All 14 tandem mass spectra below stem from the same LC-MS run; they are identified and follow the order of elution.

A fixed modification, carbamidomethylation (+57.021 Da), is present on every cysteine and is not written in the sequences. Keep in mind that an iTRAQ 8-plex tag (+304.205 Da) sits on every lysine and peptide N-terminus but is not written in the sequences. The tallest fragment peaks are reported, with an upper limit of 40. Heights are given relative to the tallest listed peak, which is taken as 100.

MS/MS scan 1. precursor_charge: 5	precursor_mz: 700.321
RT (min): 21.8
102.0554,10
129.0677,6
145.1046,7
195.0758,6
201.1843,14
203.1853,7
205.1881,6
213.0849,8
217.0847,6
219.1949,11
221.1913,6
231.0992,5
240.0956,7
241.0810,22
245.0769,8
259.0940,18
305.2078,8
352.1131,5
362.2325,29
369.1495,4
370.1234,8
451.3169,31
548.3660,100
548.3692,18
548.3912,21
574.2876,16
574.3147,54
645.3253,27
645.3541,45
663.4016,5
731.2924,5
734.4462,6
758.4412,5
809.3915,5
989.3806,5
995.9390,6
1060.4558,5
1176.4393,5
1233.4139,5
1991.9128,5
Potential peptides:
#1 GPDALGSADREDEEEDEEEEEQADPK (prob. 0.90)
Bond coverage: 11 of 25; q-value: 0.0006; Precursor neutral mass: 3496.569 Da
Ion assignments: E immonium = 102.06; b1 = 362.23; y1 = 451.32; y2 = 548.37; b3 = 574.31; b4 = 645.35; y3 = 663.40; y4 = 734.45; b5 = 758.44; b13++ = 809.39; b16++ = 995.94; b17++ = 1060.46

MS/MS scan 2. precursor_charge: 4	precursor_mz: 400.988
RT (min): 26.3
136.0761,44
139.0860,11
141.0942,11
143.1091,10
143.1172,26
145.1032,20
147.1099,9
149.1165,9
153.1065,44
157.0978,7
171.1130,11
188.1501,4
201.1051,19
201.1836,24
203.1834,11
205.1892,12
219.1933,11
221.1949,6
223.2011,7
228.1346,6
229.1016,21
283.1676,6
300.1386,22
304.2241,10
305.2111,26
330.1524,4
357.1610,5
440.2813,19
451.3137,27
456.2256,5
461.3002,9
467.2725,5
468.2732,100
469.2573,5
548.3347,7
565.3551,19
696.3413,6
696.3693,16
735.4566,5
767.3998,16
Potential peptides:
#1 YPMAVGLNK (prob. 0.99)
Bond coverage: 6 of 8; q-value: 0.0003; Precursor neutral mass: 1599.923 Da
Ion assignments: Y immonium = 136.08; tag ion = 305.21; a1 = 440.28; y1 = 451.31; internal PMAVG = 456.23; b1 = 468.27; y2-NH3 = 548.33; y2 = 565.36; b3 = 696.37; y4 = 735.46; b4 = 767.40

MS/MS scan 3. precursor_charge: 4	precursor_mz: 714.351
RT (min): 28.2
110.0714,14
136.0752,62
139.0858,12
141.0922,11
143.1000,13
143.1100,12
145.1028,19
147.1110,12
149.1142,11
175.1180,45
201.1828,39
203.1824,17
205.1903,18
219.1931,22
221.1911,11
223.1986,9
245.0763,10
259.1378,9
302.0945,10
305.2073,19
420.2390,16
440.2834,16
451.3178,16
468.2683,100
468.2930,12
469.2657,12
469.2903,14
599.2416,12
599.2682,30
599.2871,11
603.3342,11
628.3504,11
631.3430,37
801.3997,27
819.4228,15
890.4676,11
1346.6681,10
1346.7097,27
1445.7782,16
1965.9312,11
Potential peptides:
#1 YYTSASGDEMVSLKDYCTR (prob. 0.90)
Bond coverage: 8 of 18; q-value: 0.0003; Precursor neutral mass: 2853.375 Da
Ion assignments: Y immonium = 136.08; y1 = 175.12; internal DE = 245.08; y2-NH3 = 259.14; a1 = 440.28; b1 = 468.27; y4 = 599.27; a2 = 603.33; b2 = 631.34; b4-H2O = 801.40; b4 = 819.42; b5 = 890.47; y8 = 1346.71; y9 = 1445.78

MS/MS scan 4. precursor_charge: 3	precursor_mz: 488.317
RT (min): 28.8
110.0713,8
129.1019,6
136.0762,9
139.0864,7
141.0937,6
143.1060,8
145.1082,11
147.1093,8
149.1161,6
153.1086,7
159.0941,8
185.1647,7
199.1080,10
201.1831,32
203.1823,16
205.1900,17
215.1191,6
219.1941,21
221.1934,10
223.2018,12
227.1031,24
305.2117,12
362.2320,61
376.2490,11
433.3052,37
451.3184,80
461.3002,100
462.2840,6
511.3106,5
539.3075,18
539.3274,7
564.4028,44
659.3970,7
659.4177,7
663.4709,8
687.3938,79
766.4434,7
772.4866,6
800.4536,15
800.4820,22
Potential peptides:
#1 GVPELVLK (prob. 0.99)
Bond coverage: 6 of 7; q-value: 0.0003; Precursor neutral mass: 1461.929 Da
Ion assignments: internal PE-CO = 199.11; internal PE = 227.10; tag ion = 305.21; b1 = 362.23; a2 = 433.31; y1 = 451.32; b2 = 461.30; y2 = 564.40; y3 = 663.47; b4 = 687.39; a5 = 772.49; b5 = 800.48

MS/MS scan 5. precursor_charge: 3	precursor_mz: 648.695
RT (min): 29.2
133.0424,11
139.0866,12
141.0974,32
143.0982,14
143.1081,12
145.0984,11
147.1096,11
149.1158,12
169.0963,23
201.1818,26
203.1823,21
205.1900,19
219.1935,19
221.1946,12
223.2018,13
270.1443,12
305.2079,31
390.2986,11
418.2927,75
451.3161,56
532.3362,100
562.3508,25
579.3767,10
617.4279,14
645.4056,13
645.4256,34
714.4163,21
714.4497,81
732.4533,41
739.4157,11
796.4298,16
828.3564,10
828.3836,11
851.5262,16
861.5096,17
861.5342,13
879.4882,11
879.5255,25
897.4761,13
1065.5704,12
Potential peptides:
#1 LNISFPATGCQK (prob. 0.99)
Bond coverage: 10 of 11; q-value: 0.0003; Precursor neutral mass: 1943.063 Da
Ion assignments: C(cam) immonium = 133.04; internal PA = 169.10; internal PAT = 270.14; a1 = 390.30; b1 = 418.29; y1 = 451.32; b2 = 532.34; y2-NH3 = 562.35; y2 = 579.38; a3 = 617.43; b3 = 645.43; b4-H2O = 714.45; b4 = 732.45; y3 = 739.42; y4 = 796.43; a5 = 851.53; b5-H2O = 861.51; b5 = 879.53; y5 = 897.48; y7 = 1065.57

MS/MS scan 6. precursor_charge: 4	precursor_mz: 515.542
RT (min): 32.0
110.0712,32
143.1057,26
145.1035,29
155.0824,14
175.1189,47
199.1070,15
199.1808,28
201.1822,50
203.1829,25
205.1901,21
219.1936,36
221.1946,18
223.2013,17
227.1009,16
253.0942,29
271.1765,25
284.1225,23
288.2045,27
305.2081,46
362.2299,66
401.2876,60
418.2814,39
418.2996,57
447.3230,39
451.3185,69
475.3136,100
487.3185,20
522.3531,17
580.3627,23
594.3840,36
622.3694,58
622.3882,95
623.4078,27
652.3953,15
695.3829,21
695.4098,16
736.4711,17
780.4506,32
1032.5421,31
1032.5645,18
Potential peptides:
#1 LSFQHDPETSVLILR (prob. 0.99)
Bond coverage: 7 of 14; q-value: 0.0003; Precursor neutral mass: 2058.139 Da
Ion assignments: H immonium = 110.07; y1 = 175.12; y2-NH3 = 271.18; y2 = 288.20; y3 = 401.29; b1 = 418.30; b2-H2O = 487.32; b3 = 652.40; y12-H2O++ = 695.38; b4 = 780.45; b6 = 1032.54

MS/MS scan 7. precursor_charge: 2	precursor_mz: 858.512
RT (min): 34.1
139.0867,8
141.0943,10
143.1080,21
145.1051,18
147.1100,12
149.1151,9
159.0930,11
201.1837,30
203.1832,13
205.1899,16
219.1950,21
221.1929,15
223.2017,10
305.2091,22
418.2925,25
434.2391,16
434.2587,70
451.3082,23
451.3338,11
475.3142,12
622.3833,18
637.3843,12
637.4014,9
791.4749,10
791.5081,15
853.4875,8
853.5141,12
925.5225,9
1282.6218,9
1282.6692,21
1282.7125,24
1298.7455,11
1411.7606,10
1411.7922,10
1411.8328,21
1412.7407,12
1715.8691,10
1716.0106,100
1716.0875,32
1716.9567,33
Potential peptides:
#1 IGFVGFPSVGK (prob. 0.90)
Bond coverage: 5 of 10; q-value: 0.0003; Precursor neutral mass: 1715.009 Da
Ion assignments: tag ion = 305.21; b1 = 418.29; y1 = 451.31; b2 = 475.31; b3 = 622.38; y5 = 791.51; b6 = 925.52; y10 = 1298.75; precursor = 1716.01

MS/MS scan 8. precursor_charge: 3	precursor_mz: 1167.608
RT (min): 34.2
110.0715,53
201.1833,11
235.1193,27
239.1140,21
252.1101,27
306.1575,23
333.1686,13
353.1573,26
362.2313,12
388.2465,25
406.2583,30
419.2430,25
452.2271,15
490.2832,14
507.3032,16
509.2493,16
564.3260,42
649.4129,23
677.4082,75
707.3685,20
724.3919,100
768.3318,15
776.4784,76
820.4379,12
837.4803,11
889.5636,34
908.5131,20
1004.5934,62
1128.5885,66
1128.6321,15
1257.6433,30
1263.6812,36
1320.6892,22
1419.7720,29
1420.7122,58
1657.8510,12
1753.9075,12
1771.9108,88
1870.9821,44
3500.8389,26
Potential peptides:
#1 TTGIVLDSGDGVTHNVPIYEGYALPHAIMR (prob. 0.99)
Bond coverage: 22 of 29; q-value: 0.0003; Precursor neutral mass: 3499.802 Da
Ion assignments: H immonium = 110.07; internal PH = 235.12; internal TH = 239.11; internal HN = 252.11; y2 = 306.16; internal THN = 353.16; b1 = 406.26; y3 = 419.24; internal VTHN = 452.23; y4 = 490.28; b2 = 507.30; b3 = 564.33; b4 = 677.41; y6-NH3 = 707.37; y6 = 724.39; b5 = 776.48; y7-NH3 = 820.44; y7 = 837.48; b6 = 889.56; y8 = 908.51; b7 = 1004.59; y10 = 1128.59; y11 = 1257.64; b10 = 1263.68; b11 = 1320.69; b12 = 1419.77; y12 = 1420.71; b14 = 1657.85; b15-H2O = 1753.91; b15 = 1771.91; b16 = 1870.98

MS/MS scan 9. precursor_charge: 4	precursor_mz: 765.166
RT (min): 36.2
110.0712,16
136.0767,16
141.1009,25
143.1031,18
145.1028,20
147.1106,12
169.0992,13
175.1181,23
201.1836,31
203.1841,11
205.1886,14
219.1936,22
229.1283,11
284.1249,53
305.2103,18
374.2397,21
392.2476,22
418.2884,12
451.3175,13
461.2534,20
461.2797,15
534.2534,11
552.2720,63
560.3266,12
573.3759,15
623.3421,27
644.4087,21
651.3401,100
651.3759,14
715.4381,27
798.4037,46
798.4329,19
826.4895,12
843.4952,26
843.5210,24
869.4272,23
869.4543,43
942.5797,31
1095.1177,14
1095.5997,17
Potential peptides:
#1 SCVFAPADVTSEKDVQAALTLAR (prob. 0.99)
Bond coverage: 11 of 22; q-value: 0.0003; Precursor neutral mass: 3056.635 Da
Ion assignments: y1 = 175.12; y2-NH3 = 229.13; internal PAD = 284.12; tag ion = 305.21; b1 = 392.25; b2 = 552.27; y5 = 573.38; a3 = 623.34; y6 = 644.41; b3 = 651.34; y7 = 715.44; b4 = 798.40; y8-NH3 = 826.49; y8 = 843.50; b5 = 869.45; y9 = 942.58; y18++ = 1095.12

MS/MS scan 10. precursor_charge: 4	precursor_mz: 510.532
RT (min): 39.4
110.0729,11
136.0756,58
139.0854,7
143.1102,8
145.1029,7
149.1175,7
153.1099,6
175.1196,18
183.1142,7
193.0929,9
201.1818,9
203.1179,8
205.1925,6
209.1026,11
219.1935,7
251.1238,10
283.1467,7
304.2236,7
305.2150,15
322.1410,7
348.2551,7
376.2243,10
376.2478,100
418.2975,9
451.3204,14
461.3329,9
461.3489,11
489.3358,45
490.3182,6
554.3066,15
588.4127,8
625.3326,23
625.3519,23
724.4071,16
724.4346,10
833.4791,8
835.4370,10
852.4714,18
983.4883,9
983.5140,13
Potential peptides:
#1 ALVTGYFMQVAHLER (prob. 0.99)
Bond coverage: 7 of 14; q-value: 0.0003; Precursor neutral mass: 2038.099 Da
Ion assignments: H immonium = 110.07; Y immonium = 136.08; y1 = 175.12; internal AH = 209.10; tag ion = 305.22; internal TGY = 322.14; a1 = 348.26; b1 = 376.25; b2 = 489.34; y4 = 554.31; y6 = 724.41; y7-NH3 = 835.44; y7 = 852.47; y8 = 983.51

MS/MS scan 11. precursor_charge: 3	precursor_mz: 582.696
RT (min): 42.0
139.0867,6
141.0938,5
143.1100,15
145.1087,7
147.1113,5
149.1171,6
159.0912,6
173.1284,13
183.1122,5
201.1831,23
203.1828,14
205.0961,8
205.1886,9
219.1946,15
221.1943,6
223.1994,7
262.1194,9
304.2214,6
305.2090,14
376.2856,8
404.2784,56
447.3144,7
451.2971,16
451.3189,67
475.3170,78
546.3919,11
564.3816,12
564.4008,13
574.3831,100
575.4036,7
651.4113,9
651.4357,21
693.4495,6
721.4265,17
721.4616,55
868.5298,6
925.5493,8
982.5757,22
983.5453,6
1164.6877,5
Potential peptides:
#1 VAVFFGGLSIK (prob. 0.99)
Bond coverage: 10 of 10; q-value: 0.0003; Precursor neutral mass: 1745.066 Da
Ion assignments: internal FG = 205.10; internal FGG = 262.12; a1 = 376.29; b1 = 404.28; a2 = 447.31; y1 = 451.32; b2 = 475.32; a3 = 546.39; y2 = 564.40; b3 = 574.38; y3 = 651.44; b4 = 721.46; b5 = 868.53; b6 = 925.55; b7 = 982.58; b9-H2O = 1164.69

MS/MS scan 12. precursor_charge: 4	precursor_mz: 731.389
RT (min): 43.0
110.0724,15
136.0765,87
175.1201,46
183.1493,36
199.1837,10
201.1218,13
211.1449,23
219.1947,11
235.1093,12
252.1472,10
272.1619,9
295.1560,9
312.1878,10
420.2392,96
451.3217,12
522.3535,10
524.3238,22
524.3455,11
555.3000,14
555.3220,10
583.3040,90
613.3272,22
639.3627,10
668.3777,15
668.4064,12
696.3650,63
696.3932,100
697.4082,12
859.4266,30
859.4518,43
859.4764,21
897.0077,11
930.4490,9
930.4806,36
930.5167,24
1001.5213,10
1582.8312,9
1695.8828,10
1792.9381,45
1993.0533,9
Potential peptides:
#1 DYIYAVTPLLEDALMDRDLVHR (prob. 0.99)
Bond coverage: 10 of 21; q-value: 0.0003; Precursor neutral mass: 2921.527 Da
Ion assignments: H immonium = 110.07; Y immonium = 136.08; y1 = 175.12; internal PL-CO = 183.15; internal VT = 201.12; internal PL = 211.14; internal YA = 235.11; internal AVT = 272.16; b1 = 420.24; b2 = 583.30; y10++ = 613.33; y5 = 639.36; b3 = 696.39; b4 = 859.45; b5 = 930.48; y14 = 1695.88; y15 = 1792.94; y17 = 1993.05

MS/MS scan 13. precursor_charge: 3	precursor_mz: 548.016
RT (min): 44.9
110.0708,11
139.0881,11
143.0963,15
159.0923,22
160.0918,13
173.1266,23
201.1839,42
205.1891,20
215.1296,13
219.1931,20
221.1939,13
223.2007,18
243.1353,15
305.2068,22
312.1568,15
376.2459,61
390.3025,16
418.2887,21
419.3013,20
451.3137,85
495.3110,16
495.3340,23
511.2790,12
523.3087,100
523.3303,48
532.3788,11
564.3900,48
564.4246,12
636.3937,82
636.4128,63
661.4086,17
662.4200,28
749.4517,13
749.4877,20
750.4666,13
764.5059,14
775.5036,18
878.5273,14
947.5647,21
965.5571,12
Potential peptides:
#1 AFLLESLLK (prob. 0.99)
Bond coverage: 8 of 8; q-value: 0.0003; Precursor neutral mass: 1641.026 Da
Ion assignments: tag ion = 305.21; b1 = 376.25; y1 = 451.31; y6-NH3++ = 495.31; b2 = 523.31; y2 = 564.39; b3 = 636.39; b4 = 749.49; y4 = 764.51; b5 = 878.53; b6-H2O = 947.56; b6 = 965.56

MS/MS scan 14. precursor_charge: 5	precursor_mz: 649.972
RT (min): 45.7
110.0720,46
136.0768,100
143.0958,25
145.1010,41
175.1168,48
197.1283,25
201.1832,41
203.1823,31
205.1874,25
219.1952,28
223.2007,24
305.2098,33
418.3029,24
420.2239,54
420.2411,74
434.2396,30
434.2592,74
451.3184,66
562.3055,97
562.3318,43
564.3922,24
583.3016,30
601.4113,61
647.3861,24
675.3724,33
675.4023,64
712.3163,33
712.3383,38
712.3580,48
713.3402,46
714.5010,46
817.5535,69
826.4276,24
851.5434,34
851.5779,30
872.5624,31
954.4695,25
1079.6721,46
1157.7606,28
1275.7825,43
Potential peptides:
#1 DYELQLASYTSGLETLLNIPIKR (prob. 0.90)
Bond coverage: 6 of 22; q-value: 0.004; Precursor neutral mass: 3244.824 Da
Ion assignments: Y immonium = 136.08; y1 = 175.12; tag ion = 305.21; b1 = 420.24; b2 = 583.30; b3 = 712.34; y4 = 817.55; y7 = 1157.76

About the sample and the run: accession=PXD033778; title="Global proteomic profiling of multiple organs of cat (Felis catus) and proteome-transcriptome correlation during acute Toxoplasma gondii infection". Organism(s): Felis catus. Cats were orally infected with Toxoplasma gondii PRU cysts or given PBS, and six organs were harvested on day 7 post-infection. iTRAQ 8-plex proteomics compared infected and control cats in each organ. Sample details: time: 7 days post-infection. Enzyme: trypsin. Tandem mass spectra were obtained on TripleTOF 5600.